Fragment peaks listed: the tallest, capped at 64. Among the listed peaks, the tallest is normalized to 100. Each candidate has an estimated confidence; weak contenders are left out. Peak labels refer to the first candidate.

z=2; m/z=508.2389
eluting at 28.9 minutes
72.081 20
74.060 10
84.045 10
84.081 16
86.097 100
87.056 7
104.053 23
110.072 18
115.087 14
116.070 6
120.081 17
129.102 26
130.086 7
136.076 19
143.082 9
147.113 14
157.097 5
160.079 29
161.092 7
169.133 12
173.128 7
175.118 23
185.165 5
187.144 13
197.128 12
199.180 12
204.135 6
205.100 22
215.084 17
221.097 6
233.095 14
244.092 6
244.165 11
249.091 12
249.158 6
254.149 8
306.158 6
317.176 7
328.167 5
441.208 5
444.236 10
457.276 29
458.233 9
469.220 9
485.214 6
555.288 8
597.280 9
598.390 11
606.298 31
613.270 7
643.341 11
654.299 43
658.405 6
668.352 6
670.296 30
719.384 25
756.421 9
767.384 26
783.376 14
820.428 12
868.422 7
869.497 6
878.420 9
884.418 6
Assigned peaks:
  175.118 y1 +R
  485.214 y3 +YM[+15.9949]
  613.270 y4 +Q
  670.296 y5 +G
  783.376 y6 +L
  884.418 y7 +T
  233.095 b2 +MT
  606.298 y5-CH4SO
  820.428 y7-CH4SO
  215.084 b2-H2O
  328.167 b3-H2O
  205.100 a2
  74.060 imm. T
  84.045 imm. Q-NH3
  86.097 imm. L/I
  104.053 imm. M
  136.076 imm. Y
Leading candidate: MTLGQYM[+15.9949]R, 0.70; or M[+15.9949]TLGQYMR, 0.30
The doubt is over which residue is modified.
Protein match: Beta-lactamase-related domain-containing protein (SMACR_05655, A0A8S8ZLG5); Measured neutral mass: 1014.463 Da
Probably co-isolated: TKNNPVLIGEPGVGK [z=3] - y1 147.113, y2 204.135, y5 457.276, b4 458.233, b5 555.288, y8 756.421, y9 869.497

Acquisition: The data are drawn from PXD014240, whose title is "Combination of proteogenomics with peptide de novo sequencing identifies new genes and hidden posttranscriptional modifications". The sample analysed here came from Sordaria macrospora. Recorded for this sample: strain: R19027 (wild type); genotype: wild type; genome: PRJNA391581; material: mycelium; time: 7 days; medium: BMM liquid medium; method: trypsin digestion, pH 8. Protein digestion was performed with trypsin.